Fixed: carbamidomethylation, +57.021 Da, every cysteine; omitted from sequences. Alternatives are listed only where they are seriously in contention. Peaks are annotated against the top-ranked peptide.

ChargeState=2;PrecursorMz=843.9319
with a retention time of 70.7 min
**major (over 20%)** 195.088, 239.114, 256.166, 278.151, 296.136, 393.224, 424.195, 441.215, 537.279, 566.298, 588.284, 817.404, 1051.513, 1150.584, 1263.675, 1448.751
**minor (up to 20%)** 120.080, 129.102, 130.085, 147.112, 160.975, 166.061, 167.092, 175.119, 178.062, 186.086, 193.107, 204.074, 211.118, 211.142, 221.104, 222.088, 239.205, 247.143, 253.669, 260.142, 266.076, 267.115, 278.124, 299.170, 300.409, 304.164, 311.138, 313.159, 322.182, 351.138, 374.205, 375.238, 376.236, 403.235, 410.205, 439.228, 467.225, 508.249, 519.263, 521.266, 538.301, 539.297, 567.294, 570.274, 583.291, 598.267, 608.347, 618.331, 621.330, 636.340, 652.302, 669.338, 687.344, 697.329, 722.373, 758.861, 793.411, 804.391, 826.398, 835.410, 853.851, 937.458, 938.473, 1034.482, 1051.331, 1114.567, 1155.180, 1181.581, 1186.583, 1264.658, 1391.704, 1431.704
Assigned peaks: Imm-F at 120.080, internal HG-CO at 167.092, y1 at 175.119, internal GQ at 186.086, internal HG at 195.088, a2 at 211.118, b2-H2O at 221.104, b2 at 239.114, b3-H2O at 278.124, b3 at 296.136, internal GQL at 299.170, y2 at 322.182, y3 at 393.224, y7-NH3++ at 410.205, b4 at 424.195, y4 at 508.249, b5-H2O at 519.263, b5 at 537.279, y10-NH3++ at 567.294, a6 at 608.347, b6-H2O at 618.331, y5 at 621.330, b6 at 636.340, y6 at 722.373, y14++ at 793.411, precursor-NH3++ at 835.410, y8 at 937.458, y9-NH3 at 1034.482, y9 at 1051.513, y10 at 1150.584, y11 at 1263.675, y12 at 1391.704, y13-NH3 at 1431.704, y13 at 1448.751
Proposed sequence: THGQLVNTNTIDAFR
Estimated probability: 99%
Mods: none
Elemental formula: C72H115N23O24
Calculated monoisotopic mass: 1685.8485 Da
Explained intensity: 57%
Backbone bonds with an ion: 13 of 14
Neutral mass: 1685.849 Da
Order not fixed by the main ion series: T8-N9

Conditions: The sample was obtained from Nematostella vectensis. Proteins were proteolysed with trypsin. These are HCD spectra acquired on Q Exactive.